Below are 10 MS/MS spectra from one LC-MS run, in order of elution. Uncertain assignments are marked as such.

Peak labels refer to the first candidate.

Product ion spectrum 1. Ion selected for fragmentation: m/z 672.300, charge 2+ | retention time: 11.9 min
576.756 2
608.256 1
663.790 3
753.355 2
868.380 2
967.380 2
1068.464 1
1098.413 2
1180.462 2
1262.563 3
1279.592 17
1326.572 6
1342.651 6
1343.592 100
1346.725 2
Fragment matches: parent at 1343.592 | parent-NH3^2 at 663.790 | y7 at 868.380 | b10-NH3 at 1180.462 | b8 at 967.380 | y6 at 753.355 | b9 at 1098.413 | y10^2 at 608.256 | y9 at 1068.464
Assignment: KM[+15.9949]EADFNDMVK (0.90)

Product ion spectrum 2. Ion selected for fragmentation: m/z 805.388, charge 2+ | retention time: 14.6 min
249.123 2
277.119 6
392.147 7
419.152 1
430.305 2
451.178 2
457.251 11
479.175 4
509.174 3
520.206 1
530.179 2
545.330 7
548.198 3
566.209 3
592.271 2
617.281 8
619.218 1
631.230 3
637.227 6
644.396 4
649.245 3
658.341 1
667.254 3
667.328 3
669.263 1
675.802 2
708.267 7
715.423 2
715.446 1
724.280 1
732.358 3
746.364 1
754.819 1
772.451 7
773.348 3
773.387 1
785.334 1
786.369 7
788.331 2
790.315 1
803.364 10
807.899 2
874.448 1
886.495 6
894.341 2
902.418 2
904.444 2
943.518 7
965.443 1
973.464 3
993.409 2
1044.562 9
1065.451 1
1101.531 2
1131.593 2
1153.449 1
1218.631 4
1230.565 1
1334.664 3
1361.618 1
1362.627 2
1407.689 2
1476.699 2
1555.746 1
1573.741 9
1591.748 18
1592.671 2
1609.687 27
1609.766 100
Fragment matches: parent at 1609.766 | y11 at 1044.562 | y10 at 943.518 | y5 at 545.330 | b3 at 392.147 | y8 at 772.451 | y9 at 886.495 | b2 at 277.119 | y13 at 1218.631 | b4 at 479.175 | y6 at 644.396 | b6 at 667.254 | b6-H2O at 649.245 | b5-H2O at 548.198 | b5 at 566.209 | y14^2 at 667.328 | a2 at 249.123 | y12 at 1131.593 | a4 at 451.178 | y4 at 430.305 | b11 at 1065.451 | b7 at 724.280 | y7 at 715.446 | y14-H2O^2 at 658.341
Assignment: FEDSSTGNGAVDAVIK (0.99)
Looks chimeric with: TMM[+15.9949]EQAVWC[+57.0215]PANR (2+), giving y4 at 457.251 | b4 at 509.174 | y5 at 617.281 | b5 at 637.227 | b6 at 708.267 | y6 at 803.364 | y8 at 973.464 | b8 at 993.409 | y9 at 1101.531 | b9 at 1153.449 | y10 at 1230.565

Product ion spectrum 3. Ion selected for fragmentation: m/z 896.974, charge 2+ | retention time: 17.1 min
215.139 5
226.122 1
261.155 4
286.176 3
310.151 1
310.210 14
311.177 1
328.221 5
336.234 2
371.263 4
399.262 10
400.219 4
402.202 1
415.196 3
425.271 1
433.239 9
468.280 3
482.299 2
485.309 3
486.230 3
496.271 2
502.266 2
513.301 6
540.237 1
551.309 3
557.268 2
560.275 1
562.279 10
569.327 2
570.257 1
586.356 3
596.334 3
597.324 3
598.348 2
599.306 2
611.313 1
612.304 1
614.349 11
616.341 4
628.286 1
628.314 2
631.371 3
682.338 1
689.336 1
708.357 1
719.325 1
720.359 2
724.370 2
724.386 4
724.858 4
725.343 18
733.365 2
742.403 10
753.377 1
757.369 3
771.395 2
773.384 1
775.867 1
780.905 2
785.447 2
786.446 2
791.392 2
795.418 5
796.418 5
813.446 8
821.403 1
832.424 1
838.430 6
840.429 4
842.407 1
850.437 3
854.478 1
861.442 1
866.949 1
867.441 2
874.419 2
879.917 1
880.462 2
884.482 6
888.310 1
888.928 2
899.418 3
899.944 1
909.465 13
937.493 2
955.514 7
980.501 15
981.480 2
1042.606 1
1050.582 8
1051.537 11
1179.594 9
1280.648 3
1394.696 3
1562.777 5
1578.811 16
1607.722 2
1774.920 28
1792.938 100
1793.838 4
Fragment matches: parent at 1792.938 | y6 at 725.343 | y15 at 1578.811 | y9 at 980.501 | b3-H2O at 310.210 | y8 at 909.465 | y10 at 1051.537 | b6 at 614.349 | y5 at 562.279 | b4 at 399.262 | b7 at 742.403 | y11 at 1179.594 | y4 at 433.239 | b8 at 813.446 | b11-H2O at 1050.582 | b10 at 955.514 | b5 at 513.301 | y7 at 838.430 | b9 at 884.482 | b8-NH3 at 796.418 | b3 at 328.221 | b2 at 215.139 | b7-H2O at 724.386 | y16^2 at 840.429 | internal-TLAN at 400.219 | y14-NH3^2 at 724.858 | y2 at 261.155 | a4 at 371.263 | b6-H2O at 596.334 | a6 at 586.356 | b6-NH3 at 597.324 | y13 at 1394.696 | y12 at 1280.648 | a5 at 485.309 | internal-TLA at 286.176 | y14^2 at 733.365 | b5-NH3 at 496.271 | y15-H2O^2 at 780.905 | y14-H2O^2 at 724.370 | a8 at 785.447 | y7-NH3 at 821.403 | y13-NH3^2 at 689.336
Assignment: ITLANTQAAALYETANK (0.99)

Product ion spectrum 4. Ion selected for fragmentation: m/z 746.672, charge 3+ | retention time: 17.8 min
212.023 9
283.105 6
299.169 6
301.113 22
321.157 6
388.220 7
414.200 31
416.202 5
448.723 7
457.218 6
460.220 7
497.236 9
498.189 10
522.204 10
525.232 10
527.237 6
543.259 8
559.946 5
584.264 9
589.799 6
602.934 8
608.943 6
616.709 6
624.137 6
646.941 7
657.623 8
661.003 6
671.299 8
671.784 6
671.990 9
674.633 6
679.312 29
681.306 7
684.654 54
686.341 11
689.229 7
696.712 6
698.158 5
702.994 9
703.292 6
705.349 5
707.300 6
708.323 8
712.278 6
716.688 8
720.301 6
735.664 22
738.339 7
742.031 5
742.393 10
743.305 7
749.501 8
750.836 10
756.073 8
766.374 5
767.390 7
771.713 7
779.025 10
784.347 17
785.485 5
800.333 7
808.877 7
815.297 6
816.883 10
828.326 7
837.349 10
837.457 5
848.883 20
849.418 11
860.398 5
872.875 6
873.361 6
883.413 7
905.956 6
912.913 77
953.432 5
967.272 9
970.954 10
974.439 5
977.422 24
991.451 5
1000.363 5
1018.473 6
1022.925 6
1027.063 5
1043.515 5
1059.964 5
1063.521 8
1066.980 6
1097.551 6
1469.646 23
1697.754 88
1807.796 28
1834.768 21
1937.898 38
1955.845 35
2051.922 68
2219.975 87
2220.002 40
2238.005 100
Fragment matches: parent at 2238.005 | y15^2 at 912.913 | y17 at 2051.922 | y17^3 at 684.654 | y16 at 1937.898 | b4 at 414.200 | y15-NH3 at 1807.796 | b3 at 301.113 | y14^2 at 848.883 | y13^2 at 784.347 | b5-NH3 at 525.232 | y14-CH4SO^2 at 816.883 | b6 at 671.299 | y9 at 1063.521 | b14^2 at 800.333 | internal-ANL at 299.169 | b3-H2O at 283.105
Assignment: DANLQEDM[+15.9949]ELHGMVSLYEK (0.80) / DANLQEDMELHGM[+15.9949]VSLYEK (0.05)

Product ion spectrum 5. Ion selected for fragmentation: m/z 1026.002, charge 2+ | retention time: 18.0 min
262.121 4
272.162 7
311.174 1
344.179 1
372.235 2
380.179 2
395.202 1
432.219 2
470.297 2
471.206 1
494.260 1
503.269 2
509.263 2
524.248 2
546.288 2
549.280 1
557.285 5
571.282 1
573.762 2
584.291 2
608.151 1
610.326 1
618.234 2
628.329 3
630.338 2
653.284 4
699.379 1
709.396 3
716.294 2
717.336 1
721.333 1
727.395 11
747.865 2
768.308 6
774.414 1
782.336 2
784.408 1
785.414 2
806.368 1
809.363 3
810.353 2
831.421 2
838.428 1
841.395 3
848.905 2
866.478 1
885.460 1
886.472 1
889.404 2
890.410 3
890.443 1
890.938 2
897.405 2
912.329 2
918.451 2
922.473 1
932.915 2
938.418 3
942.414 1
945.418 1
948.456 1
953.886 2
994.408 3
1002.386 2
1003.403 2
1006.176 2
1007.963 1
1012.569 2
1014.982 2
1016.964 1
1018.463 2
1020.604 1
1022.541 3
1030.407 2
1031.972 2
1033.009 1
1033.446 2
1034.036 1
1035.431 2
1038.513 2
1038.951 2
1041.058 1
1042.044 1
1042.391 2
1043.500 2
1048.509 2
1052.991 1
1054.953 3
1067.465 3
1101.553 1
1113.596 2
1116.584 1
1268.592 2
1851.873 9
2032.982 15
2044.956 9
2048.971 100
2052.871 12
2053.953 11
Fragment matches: b8 at 727.395 | b3 at 272.162 | y6 at 768.308 | b6 at 557.285 | y5 at 653.284 | b7 at 628.329 | y9 at 1067.465 | y8 at 938.418 | b8-H2O at 709.396 | y17^2 at 890.410 | y4 at 524.248 | y14^2 at 747.865 | b12 at 1113.596 | b7-H2O at 610.326 | y3 at 395.202 | b9 at 784.408 | b10 at 885.460
Assignment: TVAVGEAVGTVEGIDEEGYR (0.99)

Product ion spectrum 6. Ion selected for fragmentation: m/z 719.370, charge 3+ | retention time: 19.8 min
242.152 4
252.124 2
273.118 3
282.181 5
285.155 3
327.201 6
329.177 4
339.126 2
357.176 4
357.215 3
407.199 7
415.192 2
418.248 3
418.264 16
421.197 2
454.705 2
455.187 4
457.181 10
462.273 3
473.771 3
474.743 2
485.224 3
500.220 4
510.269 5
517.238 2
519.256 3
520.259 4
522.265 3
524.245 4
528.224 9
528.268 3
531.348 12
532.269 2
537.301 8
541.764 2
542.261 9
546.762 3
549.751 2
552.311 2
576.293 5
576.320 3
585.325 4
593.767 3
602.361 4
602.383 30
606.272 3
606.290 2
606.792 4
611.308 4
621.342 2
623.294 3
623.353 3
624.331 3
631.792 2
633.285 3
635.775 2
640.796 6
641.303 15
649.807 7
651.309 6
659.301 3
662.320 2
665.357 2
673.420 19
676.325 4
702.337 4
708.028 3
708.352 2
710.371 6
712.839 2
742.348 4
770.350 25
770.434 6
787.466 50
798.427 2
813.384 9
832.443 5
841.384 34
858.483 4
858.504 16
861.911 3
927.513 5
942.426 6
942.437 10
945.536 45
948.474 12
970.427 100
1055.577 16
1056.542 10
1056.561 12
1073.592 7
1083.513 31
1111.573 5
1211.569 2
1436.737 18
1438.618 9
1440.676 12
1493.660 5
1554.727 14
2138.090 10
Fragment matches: b9 at 970.427 | y8 at 787.466 | y10 at 945.536 | b8 at 841.384 | b10 at 1083.513 | y6 at 602.383 | b7 at 770.350 | y7 at 673.420 | y11-H2O at 1055.577 | y4 at 418.264 | y9 at 858.504 | b6 at 641.303 | b15 at 1554.727 | y5 at 531.348 | y11-NH3 at 1056.561 | b4 at 457.181 | a9 at 942.437 | b16^2 at 813.384 | b5 at 528.224 | b10^2 at 542.261 | y11^2 at 537.301 | b12^2 at 649.807 | y11 at 1073.592 | y8-NH3 at 770.434 | b12-H2O^2 at 640.796 | y10-H2O at 927.513 | b14^2 at 742.348 | internal-IQ at 242.152 | b13-H2O^2 at 676.325 | y12-NH3^2 at 585.325 | internal-SAN at 273.118 | internal-AAIT at 357.215 | b6-H2O at 623.294 | b11 at 1211.569 | b8^2 at 421.197 | b11^2 at 606.290
Assignment: STMHALEAEIQSANAAITVAK (0.99)

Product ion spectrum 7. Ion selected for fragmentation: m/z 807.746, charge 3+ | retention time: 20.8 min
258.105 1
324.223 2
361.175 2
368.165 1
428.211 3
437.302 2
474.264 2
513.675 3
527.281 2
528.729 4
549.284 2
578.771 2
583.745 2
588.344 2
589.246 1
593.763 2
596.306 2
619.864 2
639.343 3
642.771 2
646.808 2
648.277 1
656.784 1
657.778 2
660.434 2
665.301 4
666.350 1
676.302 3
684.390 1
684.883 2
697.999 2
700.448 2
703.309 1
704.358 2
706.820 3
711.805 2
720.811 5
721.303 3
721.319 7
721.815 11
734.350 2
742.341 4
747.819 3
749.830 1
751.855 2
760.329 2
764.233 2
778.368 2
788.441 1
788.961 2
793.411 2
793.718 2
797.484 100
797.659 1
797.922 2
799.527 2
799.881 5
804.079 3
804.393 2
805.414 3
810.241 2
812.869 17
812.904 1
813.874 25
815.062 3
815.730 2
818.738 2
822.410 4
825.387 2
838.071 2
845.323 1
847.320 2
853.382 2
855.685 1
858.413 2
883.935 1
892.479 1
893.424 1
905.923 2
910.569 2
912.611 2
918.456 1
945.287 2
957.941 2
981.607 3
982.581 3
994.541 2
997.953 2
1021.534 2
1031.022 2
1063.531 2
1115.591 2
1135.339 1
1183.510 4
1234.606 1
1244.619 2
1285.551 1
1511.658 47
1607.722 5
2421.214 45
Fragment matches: y7 at 797.484 | b13 at 1511.658 | parent at 2421.214 | b14^2 at 812.869 | b12^2+2i at 721.815 | b12^2+i at 721.319 | b12^2 at 720.811 | b14-NH3 at 1607.722 | b10 at 1183.510 | y9 at 981.607 | b13-NH3^2 at 747.819 | y8 at 910.569 | b18^2 at 1031.022 | y4 at 474.264 | b10-NH3^2 at 583.745 | y11^2 at 619.864 | y14^2 at 788.961 | b12-H2O^2 at 711.805 | internal-PIQEQ at 596.306 | b11-NH3^2 at 648.277 | b7 at 845.323 | b11^2 at 656.784
Assignment: C[+57.0215]GYEHPTPIQEQAIPIILEGR (0.45) / C[+57.0215]GYEHPTPIQEQAIPLILEGR (0.45)

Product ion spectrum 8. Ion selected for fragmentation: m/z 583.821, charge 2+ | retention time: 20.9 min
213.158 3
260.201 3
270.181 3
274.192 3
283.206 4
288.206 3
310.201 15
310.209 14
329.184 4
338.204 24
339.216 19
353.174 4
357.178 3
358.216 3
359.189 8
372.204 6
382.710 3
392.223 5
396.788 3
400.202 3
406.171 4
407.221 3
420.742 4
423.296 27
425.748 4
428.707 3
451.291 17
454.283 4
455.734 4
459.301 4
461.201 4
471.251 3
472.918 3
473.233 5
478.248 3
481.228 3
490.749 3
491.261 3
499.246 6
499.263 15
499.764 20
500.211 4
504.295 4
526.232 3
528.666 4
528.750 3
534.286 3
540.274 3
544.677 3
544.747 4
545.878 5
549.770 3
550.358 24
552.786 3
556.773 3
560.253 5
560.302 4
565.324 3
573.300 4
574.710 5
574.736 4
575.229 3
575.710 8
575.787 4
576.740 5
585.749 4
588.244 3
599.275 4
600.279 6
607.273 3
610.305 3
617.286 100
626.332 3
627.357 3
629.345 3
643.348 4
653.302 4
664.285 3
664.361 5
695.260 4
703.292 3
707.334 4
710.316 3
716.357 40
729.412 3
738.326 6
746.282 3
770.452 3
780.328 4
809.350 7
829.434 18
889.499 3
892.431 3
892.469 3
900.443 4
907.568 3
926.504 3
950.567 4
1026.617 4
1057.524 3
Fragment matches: y6 at 617.286 | y7 at 716.357 | a4 at 423.296 | b5 at 550.358 | b3 at 338.204 | y8 at 829.434 | b4 at 451.291 | a3 at 310.209 | y3 at 359.189 | y4 at 473.233 | y6-H2O at 599.275 | internal-LVG at 270.181
Assignment: [-17.0265]-QLILVGSNPDK (0.99)

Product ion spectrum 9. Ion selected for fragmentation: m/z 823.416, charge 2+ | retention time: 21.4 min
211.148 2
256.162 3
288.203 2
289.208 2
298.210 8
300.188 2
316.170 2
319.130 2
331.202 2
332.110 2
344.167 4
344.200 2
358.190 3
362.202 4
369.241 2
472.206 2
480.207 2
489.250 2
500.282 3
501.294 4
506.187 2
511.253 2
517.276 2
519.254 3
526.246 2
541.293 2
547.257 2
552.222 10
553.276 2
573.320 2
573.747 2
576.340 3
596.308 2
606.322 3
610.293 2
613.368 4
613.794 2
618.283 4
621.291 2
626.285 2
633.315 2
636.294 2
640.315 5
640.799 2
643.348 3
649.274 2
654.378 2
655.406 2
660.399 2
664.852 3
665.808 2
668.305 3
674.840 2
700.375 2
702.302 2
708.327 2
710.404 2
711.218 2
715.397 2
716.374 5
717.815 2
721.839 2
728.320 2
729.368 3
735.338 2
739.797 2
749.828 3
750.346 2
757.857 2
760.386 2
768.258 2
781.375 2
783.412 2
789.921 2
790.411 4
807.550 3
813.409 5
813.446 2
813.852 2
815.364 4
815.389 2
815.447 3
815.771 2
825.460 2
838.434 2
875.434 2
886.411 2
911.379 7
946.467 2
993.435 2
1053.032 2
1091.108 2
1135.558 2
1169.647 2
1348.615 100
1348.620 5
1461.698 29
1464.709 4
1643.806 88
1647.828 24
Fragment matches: y13 at 1461.698 | b3 at 298.210 | y12 at 1348.620 | b6 at 613.368 | y4 at 500.282 | y6 at 700.375 | y8 at 886.411 | y12-H2O^2 at 665.808 | y11^2 at 626.285 | y7 at 815.389 | b8-H2O at 813.446 | b9 at 946.467 | y2 at 288.203
Assignment: ALLPFAM[+15.9949]ADEAPDIR (0.90)

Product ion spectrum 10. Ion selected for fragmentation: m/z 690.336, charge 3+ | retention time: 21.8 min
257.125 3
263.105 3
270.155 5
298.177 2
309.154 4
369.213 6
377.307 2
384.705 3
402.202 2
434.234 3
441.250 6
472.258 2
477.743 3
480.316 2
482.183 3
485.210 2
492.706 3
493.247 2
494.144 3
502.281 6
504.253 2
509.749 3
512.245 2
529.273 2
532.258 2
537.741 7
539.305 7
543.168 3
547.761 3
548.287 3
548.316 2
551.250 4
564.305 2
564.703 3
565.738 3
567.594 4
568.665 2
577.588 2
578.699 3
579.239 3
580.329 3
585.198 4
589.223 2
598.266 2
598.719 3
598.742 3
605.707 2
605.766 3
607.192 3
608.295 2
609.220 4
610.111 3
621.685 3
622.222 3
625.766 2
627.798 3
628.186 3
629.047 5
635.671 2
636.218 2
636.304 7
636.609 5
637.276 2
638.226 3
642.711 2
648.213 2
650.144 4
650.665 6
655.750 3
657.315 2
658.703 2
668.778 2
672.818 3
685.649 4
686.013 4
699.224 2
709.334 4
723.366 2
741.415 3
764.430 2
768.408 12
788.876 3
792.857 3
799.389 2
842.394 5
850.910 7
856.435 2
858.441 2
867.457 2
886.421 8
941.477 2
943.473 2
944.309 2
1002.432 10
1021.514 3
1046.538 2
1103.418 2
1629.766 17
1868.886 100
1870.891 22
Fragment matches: y19 at 1868.886 | y16 at 1629.766 | y9 at 1002.432 | y18^2 at 886.421 | y5 at 539.305 | y17^2 at 850.910 | y12^2 at 636.304 | b4 at 369.213 | y5^2 at 270.155 | y8 at 842.394 | y10^2 at 551.250 | y9-H2O^2 at 492.706 | internal-AAGG at 257.125 | b3 at 298.177
Assignment: SLPAAGGMLGIVC[+57.0215]DGMGGHLR (0.90)

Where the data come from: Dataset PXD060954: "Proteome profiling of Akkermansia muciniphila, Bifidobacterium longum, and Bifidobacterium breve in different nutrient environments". The analysed material came from Akkermansia muciniphila ATCC BAA-835. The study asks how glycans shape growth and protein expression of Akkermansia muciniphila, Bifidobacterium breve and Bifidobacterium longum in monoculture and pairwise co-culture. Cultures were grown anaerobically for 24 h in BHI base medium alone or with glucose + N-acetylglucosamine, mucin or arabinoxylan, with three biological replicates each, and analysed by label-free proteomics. Sample conditions: strain: ATCC BAA-835; treatment: monoculture; medium: BHI base medium; material: cell pellet; time: 24 h. Digested with trypsin. The instrument used was timsTOF Pro.